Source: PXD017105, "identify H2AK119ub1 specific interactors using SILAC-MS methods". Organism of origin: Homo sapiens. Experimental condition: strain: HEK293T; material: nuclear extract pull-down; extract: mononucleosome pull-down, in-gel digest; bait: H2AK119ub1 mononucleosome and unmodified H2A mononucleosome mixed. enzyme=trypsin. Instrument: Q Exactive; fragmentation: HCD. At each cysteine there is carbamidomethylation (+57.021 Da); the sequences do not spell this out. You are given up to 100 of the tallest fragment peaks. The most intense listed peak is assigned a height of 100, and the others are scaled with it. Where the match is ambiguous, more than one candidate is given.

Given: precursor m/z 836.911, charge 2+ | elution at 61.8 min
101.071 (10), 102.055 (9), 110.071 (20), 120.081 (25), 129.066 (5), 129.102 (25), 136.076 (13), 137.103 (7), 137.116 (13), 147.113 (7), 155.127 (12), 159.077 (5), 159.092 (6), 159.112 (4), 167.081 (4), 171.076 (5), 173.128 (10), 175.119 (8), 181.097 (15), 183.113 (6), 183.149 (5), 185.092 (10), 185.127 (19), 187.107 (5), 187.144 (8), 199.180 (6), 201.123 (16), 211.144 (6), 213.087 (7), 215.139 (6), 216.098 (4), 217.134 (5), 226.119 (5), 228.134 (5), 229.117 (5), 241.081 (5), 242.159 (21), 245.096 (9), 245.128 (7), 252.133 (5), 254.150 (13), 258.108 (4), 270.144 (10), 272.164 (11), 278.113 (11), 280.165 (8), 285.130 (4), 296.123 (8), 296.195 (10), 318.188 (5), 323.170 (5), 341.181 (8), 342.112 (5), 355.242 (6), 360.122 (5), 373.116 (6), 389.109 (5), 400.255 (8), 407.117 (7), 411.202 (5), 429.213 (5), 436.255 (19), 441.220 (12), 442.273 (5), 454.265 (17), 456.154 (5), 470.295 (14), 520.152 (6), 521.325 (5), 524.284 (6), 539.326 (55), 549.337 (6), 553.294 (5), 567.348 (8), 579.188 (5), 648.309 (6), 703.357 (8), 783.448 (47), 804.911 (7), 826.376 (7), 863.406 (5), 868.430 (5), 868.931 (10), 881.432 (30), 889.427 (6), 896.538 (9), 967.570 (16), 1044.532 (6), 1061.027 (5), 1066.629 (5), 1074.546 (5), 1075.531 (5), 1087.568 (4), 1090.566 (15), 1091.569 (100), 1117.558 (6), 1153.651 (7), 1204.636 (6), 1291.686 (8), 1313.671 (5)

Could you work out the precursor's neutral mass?
(m/z − 1.00728) × 2 = 1671.807 Da.

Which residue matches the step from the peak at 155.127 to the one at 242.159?
The separation is 87.032, consistent with serine (S) at residue mass 87.032.

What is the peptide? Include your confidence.
M[+15.9949]PDCSVALPFPSISK[+8.0142]
Estimated probability: 0.98
Close rivals: none found

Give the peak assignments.
mz,ion
120.081,F immonium
137.116,y1-18
155.127,y1
181.097,b2-64
242.159,y2
245.096,b2
296.123,b3-64
342.112,b3-18
355.242,y3
360.122,b3
373.116,PDC internal
429.213,PFPS internal
442.273,y4
456.154,b4-64
520.152,b4
539.326,y5
783.448,y7
804.911,p-64^2+
826.376,b8-64
896.538,y8
967.570,y9
1066.629,y10

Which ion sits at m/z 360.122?
The ion observed at m/z 360.122 is b3. It represents the first 3 residues (MPD), charge 1+.